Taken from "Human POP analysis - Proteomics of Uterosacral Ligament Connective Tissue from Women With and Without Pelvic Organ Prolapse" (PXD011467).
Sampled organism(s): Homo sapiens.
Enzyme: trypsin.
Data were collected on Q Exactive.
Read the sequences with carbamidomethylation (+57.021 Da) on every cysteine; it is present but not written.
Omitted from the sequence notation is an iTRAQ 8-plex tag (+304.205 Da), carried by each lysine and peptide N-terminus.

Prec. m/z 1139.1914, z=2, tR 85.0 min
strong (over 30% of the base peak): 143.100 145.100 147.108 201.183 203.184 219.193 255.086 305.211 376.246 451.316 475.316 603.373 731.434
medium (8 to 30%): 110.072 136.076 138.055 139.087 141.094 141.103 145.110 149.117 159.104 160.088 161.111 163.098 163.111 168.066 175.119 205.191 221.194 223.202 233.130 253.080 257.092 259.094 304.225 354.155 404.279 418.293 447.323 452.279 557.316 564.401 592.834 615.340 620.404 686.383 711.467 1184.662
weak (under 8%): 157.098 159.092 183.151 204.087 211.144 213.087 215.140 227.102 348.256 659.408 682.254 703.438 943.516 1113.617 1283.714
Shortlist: {"AVQQPDGLAVLGIFLK": 0.99}
PTMs: only the fixed ones | Formula: C92[13C]14H177N25[15N]2O27 | Precursor error: -1.5 ppm | Protein match: Carbonic anhydrase 2 (CA2, P00918) | Measured neutral mass: 2276.368 Da | Stretches of unproven order: P5-D6, G7-L8, L11-I13
Peak assignments:
376.246	b1
451.316	y1
731.434	b4
475.316	b2
603.373	b3
305.211	cleaved tag
711.467	y3
564.401	y2
447.323	a2
1184.662	b9
943.516	b6
1283.714	b10
1113.617	b8
348.256	a1
703.438	a4